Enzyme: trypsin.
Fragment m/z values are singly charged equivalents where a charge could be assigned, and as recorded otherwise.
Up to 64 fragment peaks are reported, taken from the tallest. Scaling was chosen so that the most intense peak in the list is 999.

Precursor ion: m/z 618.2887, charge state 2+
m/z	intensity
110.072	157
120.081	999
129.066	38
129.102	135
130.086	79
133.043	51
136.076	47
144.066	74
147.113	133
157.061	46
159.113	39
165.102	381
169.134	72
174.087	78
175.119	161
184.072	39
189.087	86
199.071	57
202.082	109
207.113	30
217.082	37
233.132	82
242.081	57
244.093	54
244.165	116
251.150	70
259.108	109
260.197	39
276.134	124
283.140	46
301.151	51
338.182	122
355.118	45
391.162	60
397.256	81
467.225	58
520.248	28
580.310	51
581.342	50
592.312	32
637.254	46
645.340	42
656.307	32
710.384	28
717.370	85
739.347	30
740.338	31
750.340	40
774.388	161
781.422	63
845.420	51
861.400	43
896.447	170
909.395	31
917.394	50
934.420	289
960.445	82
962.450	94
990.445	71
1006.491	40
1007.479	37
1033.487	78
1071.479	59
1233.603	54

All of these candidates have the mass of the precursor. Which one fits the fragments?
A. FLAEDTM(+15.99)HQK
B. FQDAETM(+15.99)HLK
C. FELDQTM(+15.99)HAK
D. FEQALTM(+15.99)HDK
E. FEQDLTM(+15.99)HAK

B, sequence FQDAETM(+15.99)HLK. A count of matched b and y ions gives 1 for A, 9 for B, 1 for C, 1 for D and 1 for E.

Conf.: 0.99
Explained peaks: 110.07 Imm-H | 120.08 Imm-F | 129.10 y1-H2O | 130.09 y1-NH3 | 147.11 y1 | 259.11 b2-NH3 | 260.20 y2 | 276.13 b2 | 391.16 b3 | 397.26 y3 | 581.34 y5-CH4SO | 645.34 y5 | 710.38 y6-CH4SO | 774.39 y6 | 781.42 y7-CH4SO | 845.42 y7 | 896.45 y8-CH4SO | 960.45 y8 | 1071.48 y9-NH3